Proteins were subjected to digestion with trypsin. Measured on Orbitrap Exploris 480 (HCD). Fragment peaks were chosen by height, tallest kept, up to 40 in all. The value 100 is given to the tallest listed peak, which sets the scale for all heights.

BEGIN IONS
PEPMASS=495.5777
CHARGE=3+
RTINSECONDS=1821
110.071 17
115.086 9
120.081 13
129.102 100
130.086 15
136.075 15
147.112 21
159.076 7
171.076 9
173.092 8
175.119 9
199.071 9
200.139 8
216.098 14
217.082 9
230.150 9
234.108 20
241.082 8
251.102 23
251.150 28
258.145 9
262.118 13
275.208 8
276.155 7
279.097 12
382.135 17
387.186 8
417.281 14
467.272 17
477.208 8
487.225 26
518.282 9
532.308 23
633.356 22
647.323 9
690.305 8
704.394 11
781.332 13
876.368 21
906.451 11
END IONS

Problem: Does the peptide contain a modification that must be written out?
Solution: No modification to report.

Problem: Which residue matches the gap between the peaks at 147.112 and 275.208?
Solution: Difference 128.096, in line with lysine (K) (residue mass 128.095).

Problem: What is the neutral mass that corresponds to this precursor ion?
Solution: Neutral mass = 3 × (m/z − 1.00728) = 1483.711 Da.

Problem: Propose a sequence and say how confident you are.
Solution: TKDYASDATDAAKK - high

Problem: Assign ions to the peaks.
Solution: 129.102 is y1-H2O; 130.086 is y1-NH3; 136.075 is imm Y; 147.112 is y1; 173.092 is b3++; 230.150 is b2; 258.145 is y5-NH3++; 275.208 is y2; 417.281 is y4; 477.208 is b9++; 532.308 is y5; 633.356 is y6; 704.394 is y7; 781.332 is b7; 906.451 is y9